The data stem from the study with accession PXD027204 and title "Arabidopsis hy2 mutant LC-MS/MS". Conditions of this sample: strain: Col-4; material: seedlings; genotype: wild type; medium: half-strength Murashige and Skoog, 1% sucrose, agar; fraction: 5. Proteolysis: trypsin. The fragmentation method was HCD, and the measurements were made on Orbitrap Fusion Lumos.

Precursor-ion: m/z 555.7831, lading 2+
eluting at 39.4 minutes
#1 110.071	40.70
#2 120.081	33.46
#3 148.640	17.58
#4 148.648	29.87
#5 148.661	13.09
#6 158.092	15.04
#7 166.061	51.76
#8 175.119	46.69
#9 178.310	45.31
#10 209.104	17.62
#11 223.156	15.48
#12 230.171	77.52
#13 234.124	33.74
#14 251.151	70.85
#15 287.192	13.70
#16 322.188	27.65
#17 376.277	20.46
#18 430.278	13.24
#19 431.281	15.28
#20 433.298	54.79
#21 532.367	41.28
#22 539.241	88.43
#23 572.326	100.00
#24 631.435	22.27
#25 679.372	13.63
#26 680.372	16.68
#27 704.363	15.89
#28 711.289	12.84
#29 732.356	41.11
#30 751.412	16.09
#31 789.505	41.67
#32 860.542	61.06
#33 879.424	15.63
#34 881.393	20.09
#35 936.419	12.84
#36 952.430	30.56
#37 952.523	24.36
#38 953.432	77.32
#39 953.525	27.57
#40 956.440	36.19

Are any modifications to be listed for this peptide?
Yes, namely a TMT 6/10/11-plex tag on the N-terminus and carbamidomethylation on C5.

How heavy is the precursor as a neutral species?
Result 1109.552 Da; calc: (m/z − 1.00728) × 2.

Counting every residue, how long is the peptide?
Its length is 8 residues.

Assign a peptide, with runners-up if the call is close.
  (tmt)-GIGDC(cam)FGR (99%)

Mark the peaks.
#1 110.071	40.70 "none"
#2 120.081	33.46 "imm F"
#3 148.640	17.58 "none"
#4 148.648	29.87 "none"
#5 148.661	13.09 "none"
#6 158.092	15.04 "y_1-NH3"
#7 166.061	51.76 "none"
#8 175.119	46.69 "y_1"
#9 178.310	45.31 "none"
#10 209.104	17.62 "none"
#11 223.156	15.48 "none"
#12 230.171	77.52 "cleaved tag"
#13 234.124	33.74 "none"
#14 251.151	70.85 "none"
#15 287.192	13.70 "b_1"
#16 322.188	27.65 "none"
#17 376.277	20.46 "none"
#18 430.278	13.24 "none"
#19 431.281	15.28 "none"
#20 433.298	54.79 "none"
#21 532.367	41.28 "none"
#22 539.241	88.43 "y_4"
#23 572.326	100.00 "b_4"
#24 631.435	22.27 "none"
#25 679.372	13.63 "none"
#26 680.372	16.68 "none"
#27 704.363	15.89 "a_5"
#28 711.289	12.84 "y_6"
#29 732.356	41.11 "b_5"
#30 751.412	16.09 "none"
#31 789.505	41.67 "none"
#32 860.542	61.06 "none"
#33 879.424	15.63 "b_6"
#34 881.393	20.09 "none"
#35 936.419	12.84 "none"
#36 952.430	30.56 "none"
#37 952.523	24.36 "none"
#38 953.432	77.32 "none"
#39 953.525	27.57 "none"
#40 956.440	36.19 "none"

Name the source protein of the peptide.
ADP,ATP carrier protein 1, mitochondrial (AAC1, P31167), residues 126 to 133; it is shared, with other genes numbering 1.